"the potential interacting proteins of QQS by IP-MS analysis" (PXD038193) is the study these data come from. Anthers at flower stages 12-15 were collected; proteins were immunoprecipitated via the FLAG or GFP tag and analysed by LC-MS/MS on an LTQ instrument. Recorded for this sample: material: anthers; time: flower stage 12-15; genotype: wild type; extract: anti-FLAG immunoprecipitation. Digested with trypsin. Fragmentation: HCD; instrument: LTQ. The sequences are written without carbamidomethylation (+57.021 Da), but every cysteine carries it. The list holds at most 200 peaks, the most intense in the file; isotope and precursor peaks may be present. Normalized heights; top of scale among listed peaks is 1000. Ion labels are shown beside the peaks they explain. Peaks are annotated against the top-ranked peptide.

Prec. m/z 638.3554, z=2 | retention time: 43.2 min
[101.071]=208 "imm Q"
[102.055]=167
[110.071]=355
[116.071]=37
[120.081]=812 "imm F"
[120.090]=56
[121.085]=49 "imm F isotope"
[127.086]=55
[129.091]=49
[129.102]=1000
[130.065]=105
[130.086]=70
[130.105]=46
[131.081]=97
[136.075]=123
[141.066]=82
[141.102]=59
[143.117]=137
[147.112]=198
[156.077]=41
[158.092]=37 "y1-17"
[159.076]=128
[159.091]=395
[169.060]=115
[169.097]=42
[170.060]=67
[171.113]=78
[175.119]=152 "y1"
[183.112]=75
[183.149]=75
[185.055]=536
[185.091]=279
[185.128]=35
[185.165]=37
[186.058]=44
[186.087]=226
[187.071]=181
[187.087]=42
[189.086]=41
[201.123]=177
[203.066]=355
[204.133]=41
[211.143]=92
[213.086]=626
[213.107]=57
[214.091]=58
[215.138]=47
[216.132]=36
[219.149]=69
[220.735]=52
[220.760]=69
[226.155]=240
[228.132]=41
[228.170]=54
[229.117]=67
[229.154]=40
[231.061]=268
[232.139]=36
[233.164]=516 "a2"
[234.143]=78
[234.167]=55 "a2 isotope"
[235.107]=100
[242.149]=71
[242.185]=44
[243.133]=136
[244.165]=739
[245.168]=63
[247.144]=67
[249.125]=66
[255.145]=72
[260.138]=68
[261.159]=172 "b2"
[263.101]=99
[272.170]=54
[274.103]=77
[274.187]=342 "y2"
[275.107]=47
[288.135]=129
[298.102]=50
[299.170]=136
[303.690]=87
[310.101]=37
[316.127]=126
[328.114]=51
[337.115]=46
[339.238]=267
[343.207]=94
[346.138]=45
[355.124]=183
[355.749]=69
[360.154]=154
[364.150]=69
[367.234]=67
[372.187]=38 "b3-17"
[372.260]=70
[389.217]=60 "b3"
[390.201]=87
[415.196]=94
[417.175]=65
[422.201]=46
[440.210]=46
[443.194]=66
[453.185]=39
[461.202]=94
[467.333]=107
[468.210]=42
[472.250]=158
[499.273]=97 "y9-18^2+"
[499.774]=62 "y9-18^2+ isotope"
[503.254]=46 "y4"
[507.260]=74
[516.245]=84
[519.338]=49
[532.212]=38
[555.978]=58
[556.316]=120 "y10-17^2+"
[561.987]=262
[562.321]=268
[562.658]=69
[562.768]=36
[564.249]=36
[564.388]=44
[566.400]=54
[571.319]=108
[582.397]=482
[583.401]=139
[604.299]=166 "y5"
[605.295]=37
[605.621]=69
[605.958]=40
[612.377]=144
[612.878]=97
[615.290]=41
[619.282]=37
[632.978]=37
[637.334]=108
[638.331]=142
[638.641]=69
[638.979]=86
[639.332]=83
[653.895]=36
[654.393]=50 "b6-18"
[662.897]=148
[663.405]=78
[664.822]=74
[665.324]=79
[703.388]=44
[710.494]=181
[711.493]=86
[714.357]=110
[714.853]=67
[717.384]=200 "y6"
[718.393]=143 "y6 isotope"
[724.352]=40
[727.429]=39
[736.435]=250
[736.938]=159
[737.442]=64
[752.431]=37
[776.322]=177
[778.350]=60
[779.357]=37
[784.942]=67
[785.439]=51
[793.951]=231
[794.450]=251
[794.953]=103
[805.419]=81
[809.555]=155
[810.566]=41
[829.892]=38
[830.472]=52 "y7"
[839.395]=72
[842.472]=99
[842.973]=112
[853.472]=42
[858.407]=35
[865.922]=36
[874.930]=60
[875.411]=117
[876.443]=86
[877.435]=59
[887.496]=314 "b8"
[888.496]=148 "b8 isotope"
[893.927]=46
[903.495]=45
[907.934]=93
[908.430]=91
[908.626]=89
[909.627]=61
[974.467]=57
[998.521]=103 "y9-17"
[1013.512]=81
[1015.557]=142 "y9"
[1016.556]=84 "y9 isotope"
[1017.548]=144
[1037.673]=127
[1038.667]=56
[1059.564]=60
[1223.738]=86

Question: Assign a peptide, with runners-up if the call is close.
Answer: FLQGLLTNDVR
Conf.: firm, 99%
Probably mixed in: DDPDFTWEVVKPLKPK, 3+, precursor 638.67. Ions: 147.112 y1, 231.061 b2, 244.165 y2, 328.114 b3, 372.260 y3, 582.397 y5, 710.494 y6, 809.555 y7, 908.626 y8, 1037.673 y9